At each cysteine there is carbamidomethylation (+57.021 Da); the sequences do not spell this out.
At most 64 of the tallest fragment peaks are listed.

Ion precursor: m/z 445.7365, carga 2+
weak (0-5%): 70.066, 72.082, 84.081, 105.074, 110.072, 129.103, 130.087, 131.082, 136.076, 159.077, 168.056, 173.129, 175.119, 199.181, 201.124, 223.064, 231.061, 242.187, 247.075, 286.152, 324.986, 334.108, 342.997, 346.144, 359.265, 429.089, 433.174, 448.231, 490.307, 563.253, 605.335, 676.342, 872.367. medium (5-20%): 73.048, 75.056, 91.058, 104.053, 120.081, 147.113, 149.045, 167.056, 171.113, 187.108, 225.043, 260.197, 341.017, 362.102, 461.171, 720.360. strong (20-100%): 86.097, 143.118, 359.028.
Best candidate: GIDDMVLK [firm]
Monoisotopic mass: 889.4579 Da
Mass error: +0.6 ppm
Share of listed intensity explained: 40%
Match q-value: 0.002
Protein match: T-complex protein 1 subunit alpha (SMACR_01159, A0A8S8ZE46)
Position in protein: 291-298
Organism: Sordaria macrospora
Observed mass: 889.458 Da
Residues the ladder does not order: G1-I2
Fragment annotation: 72.082 (V immonium) | 84.081 (K-NH3 immonium) | 86.097 (L/I immonium) | 104.053 (M immonium) | 129.103 (y(1)-H2O) | 130.087 (y(1)-NH3) | 143.118 (a(2)) | 147.113 (y(1)) | 171.113 (b(2)) | 242.187 (y(2)-H2O) | 260.197 (y(2)) | 346.144 (int DMV) | 359.265 (y(3)) | 362.102 (int DDM) | 461.171 (int DDMV) | 490.307 (y(4)) | 605.335 (y(5)) | 720.360 (y(6))

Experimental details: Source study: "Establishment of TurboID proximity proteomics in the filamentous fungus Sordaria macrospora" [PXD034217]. The sample was sourced from Sordaria macrospora. Conditions of this sample: material: mycelium; medium: Sordaria Westergaard's medium with 50 nM biotin and 40 mg/L arginine; time: 4 days growth; treatment: biotin boost 10 µM, 30 min; extract: biotin affinity purification (Strep-Tactin). The enzyme used for digestion was trypsin. Run on Q Exactive HF. Charge deconvolution was applied to those fragments whose charge was readable.